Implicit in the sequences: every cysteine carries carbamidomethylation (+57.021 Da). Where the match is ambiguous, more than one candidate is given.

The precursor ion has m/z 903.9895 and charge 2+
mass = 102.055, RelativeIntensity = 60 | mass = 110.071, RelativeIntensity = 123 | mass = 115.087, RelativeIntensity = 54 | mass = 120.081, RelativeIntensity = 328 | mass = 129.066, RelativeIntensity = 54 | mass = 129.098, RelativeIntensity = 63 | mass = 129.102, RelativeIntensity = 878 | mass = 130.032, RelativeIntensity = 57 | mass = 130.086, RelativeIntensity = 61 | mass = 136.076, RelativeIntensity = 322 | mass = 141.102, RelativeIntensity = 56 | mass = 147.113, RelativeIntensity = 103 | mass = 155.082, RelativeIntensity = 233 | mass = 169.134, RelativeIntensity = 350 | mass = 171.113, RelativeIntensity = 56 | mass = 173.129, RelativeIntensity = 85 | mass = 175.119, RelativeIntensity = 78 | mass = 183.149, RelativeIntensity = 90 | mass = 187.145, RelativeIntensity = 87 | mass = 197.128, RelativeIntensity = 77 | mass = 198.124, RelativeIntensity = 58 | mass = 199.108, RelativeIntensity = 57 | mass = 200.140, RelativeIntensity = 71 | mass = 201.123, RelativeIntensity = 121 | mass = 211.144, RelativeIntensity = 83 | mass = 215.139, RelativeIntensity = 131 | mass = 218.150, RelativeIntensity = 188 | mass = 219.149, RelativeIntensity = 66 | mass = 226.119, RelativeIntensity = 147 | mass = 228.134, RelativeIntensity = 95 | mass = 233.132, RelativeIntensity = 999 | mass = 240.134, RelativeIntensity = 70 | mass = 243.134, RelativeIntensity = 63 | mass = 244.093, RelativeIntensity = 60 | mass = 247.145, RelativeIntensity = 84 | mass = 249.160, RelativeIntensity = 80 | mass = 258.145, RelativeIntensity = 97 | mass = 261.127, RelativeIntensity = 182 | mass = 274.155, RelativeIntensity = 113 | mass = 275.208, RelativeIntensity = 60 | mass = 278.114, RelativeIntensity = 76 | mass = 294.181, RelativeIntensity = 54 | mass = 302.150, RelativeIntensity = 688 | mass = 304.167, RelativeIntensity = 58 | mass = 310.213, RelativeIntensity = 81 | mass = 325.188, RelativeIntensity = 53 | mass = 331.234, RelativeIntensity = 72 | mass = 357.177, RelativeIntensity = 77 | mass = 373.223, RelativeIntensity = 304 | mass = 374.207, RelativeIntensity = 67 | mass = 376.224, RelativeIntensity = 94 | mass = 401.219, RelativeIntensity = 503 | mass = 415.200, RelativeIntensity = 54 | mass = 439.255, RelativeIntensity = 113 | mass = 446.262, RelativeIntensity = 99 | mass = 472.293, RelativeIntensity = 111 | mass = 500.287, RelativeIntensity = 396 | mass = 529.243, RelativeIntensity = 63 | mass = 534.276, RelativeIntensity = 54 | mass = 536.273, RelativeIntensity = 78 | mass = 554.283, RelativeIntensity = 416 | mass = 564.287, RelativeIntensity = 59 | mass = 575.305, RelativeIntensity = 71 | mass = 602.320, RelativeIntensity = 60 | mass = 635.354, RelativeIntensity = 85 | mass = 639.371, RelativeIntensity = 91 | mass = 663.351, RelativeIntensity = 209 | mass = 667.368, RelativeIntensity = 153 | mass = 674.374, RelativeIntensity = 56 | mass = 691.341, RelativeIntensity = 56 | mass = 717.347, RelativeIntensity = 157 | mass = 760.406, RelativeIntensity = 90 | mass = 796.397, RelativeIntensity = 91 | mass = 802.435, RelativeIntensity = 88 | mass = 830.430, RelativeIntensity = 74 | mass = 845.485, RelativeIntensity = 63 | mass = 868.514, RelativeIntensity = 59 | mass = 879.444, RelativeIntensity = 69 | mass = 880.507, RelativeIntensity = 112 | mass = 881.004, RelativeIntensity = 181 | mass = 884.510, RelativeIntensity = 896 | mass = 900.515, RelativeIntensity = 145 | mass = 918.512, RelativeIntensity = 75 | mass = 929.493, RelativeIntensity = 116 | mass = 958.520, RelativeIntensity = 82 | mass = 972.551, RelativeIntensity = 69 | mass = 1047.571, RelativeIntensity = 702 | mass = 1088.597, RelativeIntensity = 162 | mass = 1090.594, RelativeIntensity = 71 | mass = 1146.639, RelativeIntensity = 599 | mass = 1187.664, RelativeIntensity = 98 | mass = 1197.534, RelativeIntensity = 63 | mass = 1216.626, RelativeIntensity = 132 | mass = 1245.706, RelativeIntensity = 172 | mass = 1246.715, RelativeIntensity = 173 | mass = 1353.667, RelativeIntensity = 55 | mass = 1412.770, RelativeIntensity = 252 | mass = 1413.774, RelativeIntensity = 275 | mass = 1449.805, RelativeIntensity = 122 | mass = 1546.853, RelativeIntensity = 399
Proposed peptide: M[Oxidation]LPGFVVYPLVEDIKA
Probability: 99%
Monoisotopic mass: 1805.9637 Da; Precursor mass error: +0.4 ppm; Share of listed intensity explained: 54%; Backbone bonds with an ion: 12 of 15; Observed mass: 1805.964 Da
Identified fragments:
102.055 E immonium
120.081 F immonium
136.076 Y immonium
197.128 b2-CH4SO
200.140 y2-H2O
201.123 y2-NH3
218.150 y2
219.149 y2 iso1
233.132 a2
261.127 b2
294.181 b3-CH4SO
302.150 internal PGF
304.167 internal GFV
310.213 internal PLV
331.234 y3
374.207 internal YPL
401.219 internal PGFV
415.200 b4
439.255 internal PLVE
446.262 y4
500.287 internal PGFVV
554.283 internal PLVED
575.305 y5
663.351 internal PGFVVY
667.368 internal PLVEDI
674.374 y6
760.406 b7
884.510 y8
1047.571 y9
1146.639 y10
1245.706 y11
1246.715 y11 iso1
1449.805 y13
1546.853 y14

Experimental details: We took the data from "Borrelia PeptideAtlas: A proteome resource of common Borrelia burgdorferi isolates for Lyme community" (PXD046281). Sampled organism(s): Borreliella burgdorferi. Conditions of this sample: run type: fraction series; strain: B31-5A4; extract: total proteome, high pH reversed-phase fractionation; fraction: fraction 9.